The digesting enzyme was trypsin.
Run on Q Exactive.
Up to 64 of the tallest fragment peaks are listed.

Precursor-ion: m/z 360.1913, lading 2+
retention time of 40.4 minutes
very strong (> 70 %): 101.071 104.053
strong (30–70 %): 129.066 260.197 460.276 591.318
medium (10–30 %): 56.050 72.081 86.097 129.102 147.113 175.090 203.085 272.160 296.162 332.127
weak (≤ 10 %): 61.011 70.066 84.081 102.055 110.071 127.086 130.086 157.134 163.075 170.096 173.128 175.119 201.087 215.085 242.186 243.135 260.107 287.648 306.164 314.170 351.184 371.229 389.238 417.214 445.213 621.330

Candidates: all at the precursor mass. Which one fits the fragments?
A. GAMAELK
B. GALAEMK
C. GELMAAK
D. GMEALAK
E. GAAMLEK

A; GAMAELK. Count of matched b and y ions: 8 for A, 4 for B, 1 for C, 1 for D and 5 for E.

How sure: 0.99
Peak assignments:
  101.071 a2
  104.053 imm M
  460.276 y4
  260.197 y2
  129.066 b2
  591.318 y5
  332.127 int MAE
  147.113 y1
  129.102 y1-H2O
  203.085 int AM
  175.090 int AM-CO
  296.162 y5(2+)
  86.097 imm L/I
  389.238 y3
  371.229 y3-H2O
  201.087 int AE
  130.086 y1-NH3
  84.081 imm K-NH3
  445.213 int MAEL
  242.186 y2-H2O
  314.170 int AEL
  287.648 y5-NH3(2+)
  260.107 b3
  102.055 imm E
  243.135 int EL
  351.184 prec-H2O(2+)